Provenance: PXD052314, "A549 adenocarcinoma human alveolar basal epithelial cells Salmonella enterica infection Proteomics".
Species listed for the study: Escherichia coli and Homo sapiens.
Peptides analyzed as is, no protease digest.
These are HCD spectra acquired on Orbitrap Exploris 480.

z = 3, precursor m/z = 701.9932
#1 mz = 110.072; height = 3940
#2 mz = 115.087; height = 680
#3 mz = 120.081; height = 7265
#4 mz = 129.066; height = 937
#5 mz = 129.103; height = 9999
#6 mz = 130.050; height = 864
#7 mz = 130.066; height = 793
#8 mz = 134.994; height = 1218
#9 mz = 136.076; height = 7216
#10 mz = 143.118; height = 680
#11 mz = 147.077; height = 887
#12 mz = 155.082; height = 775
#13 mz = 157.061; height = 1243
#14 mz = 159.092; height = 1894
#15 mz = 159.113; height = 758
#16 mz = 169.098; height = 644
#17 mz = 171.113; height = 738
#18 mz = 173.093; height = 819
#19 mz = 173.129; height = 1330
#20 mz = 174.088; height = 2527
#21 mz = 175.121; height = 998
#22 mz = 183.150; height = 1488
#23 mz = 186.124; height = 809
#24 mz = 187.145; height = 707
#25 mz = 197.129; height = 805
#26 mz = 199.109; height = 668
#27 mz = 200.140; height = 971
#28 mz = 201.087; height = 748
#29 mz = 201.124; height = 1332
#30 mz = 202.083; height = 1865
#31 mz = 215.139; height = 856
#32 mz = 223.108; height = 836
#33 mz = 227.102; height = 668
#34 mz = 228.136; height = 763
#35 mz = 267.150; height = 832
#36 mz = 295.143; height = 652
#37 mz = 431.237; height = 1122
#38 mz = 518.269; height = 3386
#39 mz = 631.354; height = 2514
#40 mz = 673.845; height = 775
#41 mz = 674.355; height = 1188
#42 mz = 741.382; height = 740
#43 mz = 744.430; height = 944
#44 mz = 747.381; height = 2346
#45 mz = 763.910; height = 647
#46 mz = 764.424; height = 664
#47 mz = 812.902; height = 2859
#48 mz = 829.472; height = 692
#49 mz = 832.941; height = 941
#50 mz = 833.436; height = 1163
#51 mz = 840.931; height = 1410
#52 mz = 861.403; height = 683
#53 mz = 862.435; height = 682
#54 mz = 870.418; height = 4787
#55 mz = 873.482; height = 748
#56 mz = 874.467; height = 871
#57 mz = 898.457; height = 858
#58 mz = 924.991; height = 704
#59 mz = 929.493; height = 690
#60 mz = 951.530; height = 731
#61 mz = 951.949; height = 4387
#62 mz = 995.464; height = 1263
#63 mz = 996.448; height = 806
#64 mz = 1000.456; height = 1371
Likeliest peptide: NSYDMFMRGEEILSGAQR - firm
PTMs: none
Calculated monoisotopic mass: 2102.9514 Da
Mass error: +3.0 ppm
Intensity explained: 48%
Bond coverage: 11 of 17
Source protein: Aspartate--tRNA ligase, cytoplasmic (DARS1, P14868)
Protein's organism: Homo sapiens
Ions assigned: 175.12 = y1; 431.24 = y4; 518.27 = y5; 631.35 = y6; 873.48 = y8; 673.85 = y12 2+; 747.38 = y13 2+; 812.90 = y14 2+; 870.42 = y15 2+; 951.95 = y16 2+; 995.46 = y17 2+; 202.08 = b2; 861.40 = y15-H2O 2+; 174.09 = a2; 129.07 = internal-GA; 173.13 = internal-LS-CO; 201.12 = internal-LS; 120.08 = immonium F; 136.08 = immonium Y